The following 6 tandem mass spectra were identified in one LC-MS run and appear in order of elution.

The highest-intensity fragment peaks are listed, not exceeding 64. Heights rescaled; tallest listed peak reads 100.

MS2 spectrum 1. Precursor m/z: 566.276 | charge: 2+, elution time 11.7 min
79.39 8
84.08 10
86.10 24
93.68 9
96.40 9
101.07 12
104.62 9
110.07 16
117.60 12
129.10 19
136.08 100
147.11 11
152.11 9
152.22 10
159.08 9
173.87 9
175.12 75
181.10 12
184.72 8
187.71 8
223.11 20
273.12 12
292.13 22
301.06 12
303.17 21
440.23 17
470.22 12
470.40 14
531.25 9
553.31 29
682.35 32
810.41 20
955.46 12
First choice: ASYQELHQR
Confidence: firm, 99%
Fragment ions:
175.12  y1+
303.17  y2+
440.23  y3+
553.31  y4+
682.35  y5+
810.41  y6+
159.08  b2+
955.46  y7-H2O+
470.22  b8-H2O++
292.13  int YQ
86.10  imm L/I
101.07  imm Q
110.07  imm H
136.08  imm Y

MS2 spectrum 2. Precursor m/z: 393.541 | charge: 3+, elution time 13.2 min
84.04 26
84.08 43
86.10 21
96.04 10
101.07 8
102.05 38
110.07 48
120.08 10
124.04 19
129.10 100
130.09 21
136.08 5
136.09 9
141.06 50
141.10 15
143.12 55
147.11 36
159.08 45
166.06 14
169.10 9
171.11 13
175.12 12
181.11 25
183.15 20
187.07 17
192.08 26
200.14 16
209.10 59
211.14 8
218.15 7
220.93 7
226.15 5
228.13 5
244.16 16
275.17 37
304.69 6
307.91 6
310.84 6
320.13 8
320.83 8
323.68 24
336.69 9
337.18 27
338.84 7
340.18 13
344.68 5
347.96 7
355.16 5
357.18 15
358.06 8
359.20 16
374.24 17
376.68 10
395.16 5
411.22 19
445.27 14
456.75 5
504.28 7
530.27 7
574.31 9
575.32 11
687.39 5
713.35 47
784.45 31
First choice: GEAHPIEAVGAK
Confidence: firm, 99%
Fragment ions:
147.11  y1+
218.15  y2+
275.17  y3+
374.24  y4+
445.27  y5+
574.31  y6+
687.39  y7+
784.45  y8+
187.07  b2+
395.16  b4+
129.10  y1-H2O+
130.09  y1-NH3+
200.14  y2-H2O+
159.08  a2+
228.13  int AVG
340.18  int PIE
411.22  int PIEA
84.04  imm E-H2O
84.08  imm K-NH3
86.10  imm L/I
102.05  imm E
110.07  imm H

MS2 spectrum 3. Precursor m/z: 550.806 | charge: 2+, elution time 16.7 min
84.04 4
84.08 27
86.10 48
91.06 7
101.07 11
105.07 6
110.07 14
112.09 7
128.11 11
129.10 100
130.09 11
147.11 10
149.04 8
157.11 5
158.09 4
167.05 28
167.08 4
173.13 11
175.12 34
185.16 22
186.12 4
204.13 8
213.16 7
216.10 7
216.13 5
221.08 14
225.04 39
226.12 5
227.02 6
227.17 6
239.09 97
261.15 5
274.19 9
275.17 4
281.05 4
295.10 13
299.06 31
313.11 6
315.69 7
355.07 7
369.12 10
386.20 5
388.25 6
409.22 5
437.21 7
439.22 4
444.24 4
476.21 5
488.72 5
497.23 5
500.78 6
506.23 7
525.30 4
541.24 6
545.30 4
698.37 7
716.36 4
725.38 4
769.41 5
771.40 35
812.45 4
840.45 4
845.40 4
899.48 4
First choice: RGELLEAANK
Confidence: good, 90%
Fragment ions:
147.11  y1+
261.15  y2+
444.24  y8++
698.37  b6+
769.41  b7+
840.45  b8+
129.10  y1-H2O+
130.09  y1-NH3+
386.20  y4-NH3+
439.22  b4-NH3+
812.45  a8+
84.04  imm E-H2O
84.08  imm K-NH3
86.10  imm L/I
112.09  imm R-NH3

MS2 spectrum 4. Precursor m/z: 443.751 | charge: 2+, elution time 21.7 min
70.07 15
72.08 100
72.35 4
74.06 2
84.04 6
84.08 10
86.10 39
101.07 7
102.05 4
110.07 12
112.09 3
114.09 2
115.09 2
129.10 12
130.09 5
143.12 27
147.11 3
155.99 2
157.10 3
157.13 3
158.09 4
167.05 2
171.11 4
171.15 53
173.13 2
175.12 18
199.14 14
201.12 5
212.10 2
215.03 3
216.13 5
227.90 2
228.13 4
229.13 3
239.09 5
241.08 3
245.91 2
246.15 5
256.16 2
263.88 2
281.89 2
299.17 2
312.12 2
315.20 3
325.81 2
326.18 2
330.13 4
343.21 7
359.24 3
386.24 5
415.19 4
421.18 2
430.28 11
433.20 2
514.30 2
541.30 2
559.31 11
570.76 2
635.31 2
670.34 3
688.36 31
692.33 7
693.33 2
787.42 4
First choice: VVEEALAR
Confidence: firm, 99%
Fragment ions:
175.12  y1+
246.15  y2+
359.24  y3+
430.28  y4+
559.31  y5+
688.36  y6+
787.42  y7+
199.14  b2+
158.09  y1-NH3+
229.13  y2-NH3+
541.30  y5-H2O+
670.34  y6-H2O+
171.15  a2+
256.16  int ALA
312.12  int EEA-H2O
330.13  int EEA
72.08  imm V
84.04  imm E-H2O
86.10  imm L/I
102.05  imm E
112.09  imm R-NH3
Probable co-eluting peptide: GLQEAHGYEPAR (3+, m/z 443.22): b2+ 171.11, b3+ 299.17, y3+ 343.21, y5+ 635.31, y6+ 692.33, b7+ 693.33

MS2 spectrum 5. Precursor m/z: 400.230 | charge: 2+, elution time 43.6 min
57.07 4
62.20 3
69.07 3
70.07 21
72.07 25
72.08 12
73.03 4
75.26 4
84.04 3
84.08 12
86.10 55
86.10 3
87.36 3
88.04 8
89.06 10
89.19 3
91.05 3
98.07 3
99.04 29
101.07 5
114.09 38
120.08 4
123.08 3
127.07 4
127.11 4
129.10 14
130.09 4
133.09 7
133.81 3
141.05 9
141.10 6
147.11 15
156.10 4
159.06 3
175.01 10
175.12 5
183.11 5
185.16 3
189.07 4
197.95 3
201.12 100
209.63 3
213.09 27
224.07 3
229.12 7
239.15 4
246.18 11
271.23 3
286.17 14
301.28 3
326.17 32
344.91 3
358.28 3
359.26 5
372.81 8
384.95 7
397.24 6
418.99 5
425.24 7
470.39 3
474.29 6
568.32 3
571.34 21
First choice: DLPDIVK
Confidence: firm, 99%
Fragment ions:
147.11  y1+
246.18  y2+
359.26  y3+
474.29  y4+
571.34  y5+
286.17  y5++
229.12  b2+
326.17  b3+
129.10  y1-H2O+
130.09  y1-NH3+
88.04  a1+
201.12  a2+
213.09  int PD
425.24  int PDIV
70.07  imm P
72.08  imm V
84.08  imm K-NH3
86.10  imm L/I

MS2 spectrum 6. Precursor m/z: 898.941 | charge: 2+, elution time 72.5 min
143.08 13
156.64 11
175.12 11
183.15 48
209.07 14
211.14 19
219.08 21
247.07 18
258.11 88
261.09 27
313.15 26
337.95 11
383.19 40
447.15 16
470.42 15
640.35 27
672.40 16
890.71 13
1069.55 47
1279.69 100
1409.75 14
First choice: AADMEPIGDPQAAELLR
Confidence: good, 90%
Fragment ions:
175.12  y1+
672.40  y6+
1069.55  y10+
1279.69  y12+
640.35  y12++
143.08  b2+
258.11  b3+
183.15  int PI-CO
211.14  int PI
219.08  int DM-CO
247.07  int DM
261.09  int ME
383.19  int PIGD
447.15  int ADME

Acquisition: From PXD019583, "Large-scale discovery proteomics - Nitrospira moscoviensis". The specimen is from Nitrospira moscoviensis. Experimental condition: run type: fraction series; strain: M-1; genome: NZ_CP011801.1; material: cells; medium: NOB mineral salts medium with nitrite; setting: membrane bioreactor, steady state; extract: soluble protein fraction, high pH reversed-phase fractionated; fraction: high pH fraction 2. The peptides come from proteins digested with trypsin. Note that the instrument was Q Exactive.